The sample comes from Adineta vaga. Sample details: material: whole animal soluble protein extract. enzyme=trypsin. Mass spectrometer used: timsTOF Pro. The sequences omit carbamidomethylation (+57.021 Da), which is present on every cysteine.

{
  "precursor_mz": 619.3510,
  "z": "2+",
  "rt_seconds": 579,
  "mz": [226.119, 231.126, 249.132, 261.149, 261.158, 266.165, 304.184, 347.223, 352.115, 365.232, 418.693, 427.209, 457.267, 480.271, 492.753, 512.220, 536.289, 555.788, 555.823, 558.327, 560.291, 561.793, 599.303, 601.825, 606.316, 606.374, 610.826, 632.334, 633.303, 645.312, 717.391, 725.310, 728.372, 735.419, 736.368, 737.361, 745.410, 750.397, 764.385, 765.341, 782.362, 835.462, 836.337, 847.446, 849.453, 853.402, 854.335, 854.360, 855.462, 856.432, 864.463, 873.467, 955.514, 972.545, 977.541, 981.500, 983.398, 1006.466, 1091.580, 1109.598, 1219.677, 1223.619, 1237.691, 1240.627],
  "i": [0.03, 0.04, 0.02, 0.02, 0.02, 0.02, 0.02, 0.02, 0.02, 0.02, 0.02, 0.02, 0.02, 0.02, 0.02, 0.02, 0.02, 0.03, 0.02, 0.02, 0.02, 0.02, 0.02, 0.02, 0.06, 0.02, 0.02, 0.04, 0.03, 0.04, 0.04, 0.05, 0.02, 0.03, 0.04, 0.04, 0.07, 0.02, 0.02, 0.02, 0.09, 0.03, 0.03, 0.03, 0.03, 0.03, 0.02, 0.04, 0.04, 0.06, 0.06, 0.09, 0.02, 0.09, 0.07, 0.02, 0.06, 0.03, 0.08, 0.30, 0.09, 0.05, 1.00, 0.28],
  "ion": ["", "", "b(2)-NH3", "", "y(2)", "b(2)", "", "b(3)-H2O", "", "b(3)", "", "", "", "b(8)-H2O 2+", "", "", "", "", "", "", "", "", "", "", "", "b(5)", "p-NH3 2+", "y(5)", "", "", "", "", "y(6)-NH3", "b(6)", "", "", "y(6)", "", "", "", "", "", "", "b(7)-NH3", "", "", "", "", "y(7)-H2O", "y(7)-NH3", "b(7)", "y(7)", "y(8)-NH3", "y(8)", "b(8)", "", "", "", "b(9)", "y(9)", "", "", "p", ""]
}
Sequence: KHVQLEELNK
Probability correct: 0.99
Not ruled out: -
Mods: none
Chemical formula: C54H92N16O17
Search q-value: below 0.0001